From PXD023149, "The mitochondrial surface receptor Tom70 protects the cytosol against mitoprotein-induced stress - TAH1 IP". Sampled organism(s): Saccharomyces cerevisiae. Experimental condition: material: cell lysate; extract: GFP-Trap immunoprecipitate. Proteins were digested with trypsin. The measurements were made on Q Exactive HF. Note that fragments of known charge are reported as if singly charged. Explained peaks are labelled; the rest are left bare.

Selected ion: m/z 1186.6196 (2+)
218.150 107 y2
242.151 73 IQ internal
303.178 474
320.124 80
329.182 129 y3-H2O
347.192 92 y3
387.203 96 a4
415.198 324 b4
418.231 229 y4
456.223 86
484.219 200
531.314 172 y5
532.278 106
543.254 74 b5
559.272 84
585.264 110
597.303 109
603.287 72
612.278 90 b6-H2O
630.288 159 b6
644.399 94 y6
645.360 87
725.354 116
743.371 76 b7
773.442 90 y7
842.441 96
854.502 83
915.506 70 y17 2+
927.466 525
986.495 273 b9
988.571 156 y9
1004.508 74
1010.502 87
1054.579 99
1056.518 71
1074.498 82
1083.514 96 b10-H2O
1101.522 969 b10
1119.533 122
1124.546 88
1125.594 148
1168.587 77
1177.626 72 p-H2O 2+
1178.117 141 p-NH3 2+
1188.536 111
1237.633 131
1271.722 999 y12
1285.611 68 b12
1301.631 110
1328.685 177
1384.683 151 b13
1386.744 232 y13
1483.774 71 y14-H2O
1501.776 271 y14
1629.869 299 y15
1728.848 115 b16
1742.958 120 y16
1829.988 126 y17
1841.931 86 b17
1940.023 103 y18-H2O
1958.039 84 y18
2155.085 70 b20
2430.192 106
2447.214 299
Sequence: N(-nh3)GFIQSLKDDPSVSKEILAEAK
Match confidence: leaning, 70%
Measured neutral mass: 2371.225 Da